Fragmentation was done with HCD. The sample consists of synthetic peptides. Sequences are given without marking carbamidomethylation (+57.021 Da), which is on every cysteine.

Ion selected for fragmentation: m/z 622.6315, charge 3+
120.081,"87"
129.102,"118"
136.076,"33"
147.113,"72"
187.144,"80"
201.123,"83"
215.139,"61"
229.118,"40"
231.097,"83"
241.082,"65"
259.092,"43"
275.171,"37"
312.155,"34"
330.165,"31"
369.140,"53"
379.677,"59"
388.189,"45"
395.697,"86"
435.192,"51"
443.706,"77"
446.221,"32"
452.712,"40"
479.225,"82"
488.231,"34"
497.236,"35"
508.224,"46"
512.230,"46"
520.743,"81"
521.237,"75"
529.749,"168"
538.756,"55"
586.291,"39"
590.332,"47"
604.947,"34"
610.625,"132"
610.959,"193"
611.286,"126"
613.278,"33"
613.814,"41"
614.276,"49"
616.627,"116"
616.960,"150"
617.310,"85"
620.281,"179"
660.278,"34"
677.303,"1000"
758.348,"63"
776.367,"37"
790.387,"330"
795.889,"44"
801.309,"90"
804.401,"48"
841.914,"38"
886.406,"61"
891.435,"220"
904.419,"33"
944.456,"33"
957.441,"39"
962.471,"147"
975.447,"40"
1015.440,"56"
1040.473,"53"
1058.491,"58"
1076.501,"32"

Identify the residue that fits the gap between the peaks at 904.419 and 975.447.
The residue mass of alanine (A) is 71.037, which matches the gap of 71.028.

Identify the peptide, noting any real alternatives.
EEQKNFQATLGGCQQK
Est. probability: 0.99

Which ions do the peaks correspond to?
120.081 → imm. F
129.102 → y1-H2O
147.113 → y1
187.144 → int TL-CO
215.139 → int TL
231.097 → a2
241.082 → b2-H2O
259.092 → b2
275.171 → y2
369.140 → b3-H2O
379.677 → b6-H2O 2+
395.697 → y7 2+
443.706 → b7-H2O 2+
446.221 → y8 2+
452.712 → b7 2+
479.225 → b8-H2O 2+
488.231 → b8 2+
497.236 → b4-H2O
529.749 → b9-H2O 2+
538.756 → b9 2+
586.291 → b10-H2O 2+
616.627 → p-H2O 3+
616.960 → p-NH3 3+
620.281 → y5
660.278 → y6-NH3
677.303 → y6
758.348 → b6-H2O
790.387 → y7
795.889 → y14-NH3 2+
804.401 → y14 2+
886.406 → b7-H2O
891.435 → y8
904.419 → b7
944.456 → y9-H2O
957.441 → b8-H2O
962.471 → y9
975.447 → b8
1058.491 → b9-H2O
1076.501 → b9